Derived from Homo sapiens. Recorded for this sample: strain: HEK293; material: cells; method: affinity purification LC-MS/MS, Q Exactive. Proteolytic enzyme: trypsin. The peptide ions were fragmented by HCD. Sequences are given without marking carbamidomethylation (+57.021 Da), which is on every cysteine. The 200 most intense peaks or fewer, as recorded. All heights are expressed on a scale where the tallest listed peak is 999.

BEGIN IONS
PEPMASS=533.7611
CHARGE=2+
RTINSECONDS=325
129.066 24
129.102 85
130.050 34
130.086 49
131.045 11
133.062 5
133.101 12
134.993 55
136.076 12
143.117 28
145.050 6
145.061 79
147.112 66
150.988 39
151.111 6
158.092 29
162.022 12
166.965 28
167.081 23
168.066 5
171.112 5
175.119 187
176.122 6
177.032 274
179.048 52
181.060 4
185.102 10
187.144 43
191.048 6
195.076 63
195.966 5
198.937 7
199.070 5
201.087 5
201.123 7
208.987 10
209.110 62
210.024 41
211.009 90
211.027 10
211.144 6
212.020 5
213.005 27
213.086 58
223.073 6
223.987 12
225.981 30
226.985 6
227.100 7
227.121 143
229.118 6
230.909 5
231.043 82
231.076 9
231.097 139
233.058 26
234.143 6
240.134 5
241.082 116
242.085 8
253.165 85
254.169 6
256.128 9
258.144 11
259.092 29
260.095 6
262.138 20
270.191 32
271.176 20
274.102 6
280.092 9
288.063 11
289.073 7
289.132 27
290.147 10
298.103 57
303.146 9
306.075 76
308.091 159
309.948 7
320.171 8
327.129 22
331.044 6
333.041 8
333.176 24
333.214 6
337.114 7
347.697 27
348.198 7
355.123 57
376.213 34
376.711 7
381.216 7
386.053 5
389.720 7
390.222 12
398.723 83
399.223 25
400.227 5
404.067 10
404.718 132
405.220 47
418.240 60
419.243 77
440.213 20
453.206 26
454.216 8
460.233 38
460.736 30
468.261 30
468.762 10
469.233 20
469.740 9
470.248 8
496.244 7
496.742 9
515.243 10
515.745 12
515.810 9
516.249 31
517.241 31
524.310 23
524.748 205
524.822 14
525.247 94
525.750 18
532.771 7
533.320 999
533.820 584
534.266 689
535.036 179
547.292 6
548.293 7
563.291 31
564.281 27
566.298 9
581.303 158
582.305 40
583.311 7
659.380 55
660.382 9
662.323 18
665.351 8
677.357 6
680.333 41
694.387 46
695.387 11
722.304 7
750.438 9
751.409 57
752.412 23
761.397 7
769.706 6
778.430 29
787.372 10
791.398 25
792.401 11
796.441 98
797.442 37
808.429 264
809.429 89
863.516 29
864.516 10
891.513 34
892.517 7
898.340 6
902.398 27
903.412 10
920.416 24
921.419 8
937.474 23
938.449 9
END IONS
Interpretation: EEGGLYRDK
Match confidence: 99%
PTMs: none
Chemical formula: C45H71N13O17
Mass error: -1.3 ppm
Organism: Homo sapiens
Measured neutral mass: 1065.508 Da
Residues the ladder does not order: none
Assignments:
- 129.102: y1-H2O
- 130.086: y1-NH3
- 136.076: immonium Y
- 147.112: y1
- 231.097: a2
- 241.082: b2-H2O
- 242.085: b2-H2O M+1
- 259.092: b2
- 260.095: b2 M+1
- 262.138: y2
- 298.103: b3-H2O
- 347.697: y5++
- 348.198: y5++ M+1
- 355.123: b4-H2O
- 400.227: y3-H2O
- 404.718: y7++
- 405.220: y7++ M+1
- 418.240: y3
- 460.233: y8-H2O++
- 460.736: y8-H2O++ M+1
- 563.291: y4-H2O
- 564.281: y4-NH3
- 581.303: y4
- 582.305: y4 M+1
- 583.311: y4 M+2
- 677.357: y5-NH3
- 694.387: y5
- 695.387: y5 M+1
- 751.409: y6
- 752.412: y6 M+1
- 787.372: b7-H2O
- 791.398: y7-NH3
- 792.401: y7-NH3 M+1
- 808.429: y7
- 809.429: y7 M+1
- 902.398: b8-H2O
- 920.416: b8
- 921.419: b8 M+1
- 937.474: y8